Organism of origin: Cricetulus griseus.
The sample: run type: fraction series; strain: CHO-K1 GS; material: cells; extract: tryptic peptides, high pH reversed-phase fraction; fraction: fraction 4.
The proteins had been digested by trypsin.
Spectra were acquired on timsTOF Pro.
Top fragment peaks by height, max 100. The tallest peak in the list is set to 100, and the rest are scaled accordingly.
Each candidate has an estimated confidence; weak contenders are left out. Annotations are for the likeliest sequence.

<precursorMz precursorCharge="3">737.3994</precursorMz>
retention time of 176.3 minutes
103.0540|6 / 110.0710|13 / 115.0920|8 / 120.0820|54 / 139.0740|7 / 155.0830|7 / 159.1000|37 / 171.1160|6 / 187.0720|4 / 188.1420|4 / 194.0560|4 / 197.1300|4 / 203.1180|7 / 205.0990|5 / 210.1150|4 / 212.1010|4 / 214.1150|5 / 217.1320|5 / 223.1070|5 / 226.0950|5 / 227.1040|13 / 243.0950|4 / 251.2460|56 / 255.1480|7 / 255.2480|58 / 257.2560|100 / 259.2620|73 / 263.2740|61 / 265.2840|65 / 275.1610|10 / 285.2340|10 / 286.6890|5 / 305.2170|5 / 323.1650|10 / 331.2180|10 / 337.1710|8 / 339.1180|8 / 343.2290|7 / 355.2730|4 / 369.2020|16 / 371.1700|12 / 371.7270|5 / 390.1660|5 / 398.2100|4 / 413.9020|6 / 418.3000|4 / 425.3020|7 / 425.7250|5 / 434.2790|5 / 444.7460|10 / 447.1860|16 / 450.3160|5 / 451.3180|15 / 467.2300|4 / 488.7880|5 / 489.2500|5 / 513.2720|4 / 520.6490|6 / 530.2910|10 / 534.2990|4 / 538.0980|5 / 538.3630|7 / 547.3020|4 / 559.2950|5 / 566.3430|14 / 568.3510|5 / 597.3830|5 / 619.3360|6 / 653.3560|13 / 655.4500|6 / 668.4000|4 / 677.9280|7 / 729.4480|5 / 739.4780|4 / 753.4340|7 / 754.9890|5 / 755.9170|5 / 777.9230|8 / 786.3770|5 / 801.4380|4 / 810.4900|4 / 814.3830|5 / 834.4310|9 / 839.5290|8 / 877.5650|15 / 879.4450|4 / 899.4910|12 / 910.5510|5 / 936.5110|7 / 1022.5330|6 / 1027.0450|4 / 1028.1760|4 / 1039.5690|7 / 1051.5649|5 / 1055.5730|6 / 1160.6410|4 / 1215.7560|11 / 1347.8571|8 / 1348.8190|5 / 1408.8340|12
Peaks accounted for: immonium F (120.08) | b2 (243.10) | y2-NH3^2 (275.16) | b3 (390.17) | b4 (447.19) | y1 (451.32) | y2 (566.34) | y4 (899.49)
Possible identities:
1) [Acetyl]-AEFGISPGQLVAVFWDK[TMTpro] - 0.90
Formula: C99[13C]7H157N21[15N]2O28
Calculated mass: 2209.1744 Da
Precursor error: +0.9 ppm
Share of listed intensity explained: 11%
Bonds covered: 6 of 16
Organism: Cricetulus griseus
Measured neutral mass: 2209.176 Da
Stretches of unproven order: A1-E2, I5-V13, F14-W15